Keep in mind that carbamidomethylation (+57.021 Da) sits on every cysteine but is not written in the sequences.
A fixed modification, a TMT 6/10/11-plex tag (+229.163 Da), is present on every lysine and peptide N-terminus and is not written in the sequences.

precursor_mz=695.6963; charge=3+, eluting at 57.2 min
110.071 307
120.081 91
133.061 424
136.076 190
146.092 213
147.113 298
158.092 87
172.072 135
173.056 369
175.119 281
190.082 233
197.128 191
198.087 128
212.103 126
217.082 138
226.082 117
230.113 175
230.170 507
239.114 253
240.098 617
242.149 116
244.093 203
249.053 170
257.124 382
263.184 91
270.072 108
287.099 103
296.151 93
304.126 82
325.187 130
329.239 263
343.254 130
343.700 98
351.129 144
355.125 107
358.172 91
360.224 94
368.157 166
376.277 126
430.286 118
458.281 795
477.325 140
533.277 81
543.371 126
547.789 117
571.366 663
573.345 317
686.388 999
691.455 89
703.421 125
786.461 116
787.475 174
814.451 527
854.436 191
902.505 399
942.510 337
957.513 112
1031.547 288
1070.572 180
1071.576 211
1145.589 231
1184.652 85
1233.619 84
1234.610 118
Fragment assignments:
y1 133.06
y2 190.08
y3 304.13
b1 329.24
b2 458.28
b3 571.37
b4 686.39
b5 814.45
b6 942.51
b7 1070.57
y2-H2O 172.07
y2-NH3 173.06
y3-NH3 287.10
a2 430.29
a3 543.37
a5 786.46
internal TQQ 358.17
cleaved tag 230.17
b7 isotope 1071.58
Leading candidate: VEIDQQQLTQQQLNGN (confident)
Modifications: only the fixed ones | Chemical formula: C84[13C]4H146N25[15N]O32 | Calculated monoisotopic mass: 2084.0701 Da | Explained intensity: 44% | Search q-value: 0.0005 | Species: Homo sapiens

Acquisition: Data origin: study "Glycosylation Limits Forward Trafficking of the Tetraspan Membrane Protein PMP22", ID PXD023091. Sample species: Homo sapiens. The sample: strain: HEK293; material: cell lysate; treatment: anti-myc co-immunoprecipitation (PMP22 bait); extract: anti-myc immunoprecipitate; method: TMT 6-plex, MudPIT LC-MS/MS. Enzymatic digestion was performed using trypsin. These are HCD spectra.